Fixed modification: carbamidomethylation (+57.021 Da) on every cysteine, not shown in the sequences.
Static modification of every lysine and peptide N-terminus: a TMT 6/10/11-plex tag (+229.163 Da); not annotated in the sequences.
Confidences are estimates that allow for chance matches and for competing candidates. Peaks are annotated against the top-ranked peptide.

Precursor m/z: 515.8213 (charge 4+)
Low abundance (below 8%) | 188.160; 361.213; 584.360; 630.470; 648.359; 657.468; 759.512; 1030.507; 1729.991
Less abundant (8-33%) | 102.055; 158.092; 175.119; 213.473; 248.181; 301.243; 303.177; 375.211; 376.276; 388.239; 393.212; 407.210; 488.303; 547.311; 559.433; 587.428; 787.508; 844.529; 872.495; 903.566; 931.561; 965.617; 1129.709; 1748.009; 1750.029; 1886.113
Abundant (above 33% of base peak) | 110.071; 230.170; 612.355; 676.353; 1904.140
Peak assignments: {"imm. E": 102.055, "intact tag": 230.170, "y1": 376.276, "a1": 559.433, "b1": 587.428, "a2": 630.470, "a3": 759.512, "b3": 787.508, "b4": 844.529, "a5": 903.566, "b5": 931.561, "y6": 1129.709}
Assignment: KAEGSPNQGKK (0.90)
Modified residues: only the fixed ones | Theoretical neutral mass: 2059.2561 Da | Precursor mass error: -0.0 ppm | Intensity explained: 31% | Bonds covered: 5 of 10 | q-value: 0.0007 | Neutral mass: 2059.256 Da | Residues the ladder does not order: A2-E3, P6-K10

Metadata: Taxonomy: Homo sapiens. Sample details: material: esophageal biopsy; multiplexed: Barrett's esophagus, paired adjacent normal and non-Barrett's control biopsies. Enzyme used for proteolysis: trypsin. Recorded on Q Exactive HF-X. Fragments with a clear isotope pattern were recalculated as singly charged ions.